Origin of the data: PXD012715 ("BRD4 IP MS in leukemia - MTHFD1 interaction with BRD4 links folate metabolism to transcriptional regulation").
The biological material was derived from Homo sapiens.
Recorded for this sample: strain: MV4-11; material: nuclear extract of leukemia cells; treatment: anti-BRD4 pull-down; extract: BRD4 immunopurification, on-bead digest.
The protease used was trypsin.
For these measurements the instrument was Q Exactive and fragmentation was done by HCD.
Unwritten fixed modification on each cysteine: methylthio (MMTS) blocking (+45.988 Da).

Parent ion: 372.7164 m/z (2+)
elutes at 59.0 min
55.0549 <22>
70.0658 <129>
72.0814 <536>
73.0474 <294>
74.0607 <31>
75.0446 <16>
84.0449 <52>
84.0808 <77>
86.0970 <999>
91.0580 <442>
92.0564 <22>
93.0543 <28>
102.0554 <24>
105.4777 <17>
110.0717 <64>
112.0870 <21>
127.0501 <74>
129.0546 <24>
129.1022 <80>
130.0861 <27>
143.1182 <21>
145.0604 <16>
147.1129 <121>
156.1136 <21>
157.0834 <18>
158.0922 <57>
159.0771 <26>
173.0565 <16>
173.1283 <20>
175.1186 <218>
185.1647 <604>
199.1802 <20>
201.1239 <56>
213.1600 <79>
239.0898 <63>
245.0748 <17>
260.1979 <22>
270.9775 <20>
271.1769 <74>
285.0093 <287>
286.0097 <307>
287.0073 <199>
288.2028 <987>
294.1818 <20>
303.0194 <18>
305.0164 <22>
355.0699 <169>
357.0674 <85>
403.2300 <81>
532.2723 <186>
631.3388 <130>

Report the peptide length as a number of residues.
It contains 7 residues.

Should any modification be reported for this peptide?
None.

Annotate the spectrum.
| m/z | ion |
|---|---|
| 72.0814 | V immonium |
| 84.0449 | E-H2O immonium |
| 84.0808 | K-NH3 immonium |
| 86.0970 | L/I immonium |
| 102.0554 | E immonium |
| 129.1022 | y1-H2O |
| 130.0861 | y1-NH3 |
| 147.1129 | y1 |
| 185.1647 | a2 |
| 213.1600 | b2 |
| 403.2300 | y4 |
| 532.2723 | y5 |
| 631.3388 | y6 |

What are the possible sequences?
{"IVEAANK": "95%"}

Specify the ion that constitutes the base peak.
At m/z 86.0970: L/I immonium, corresponding to the immonium ion of leucine or isoleucine.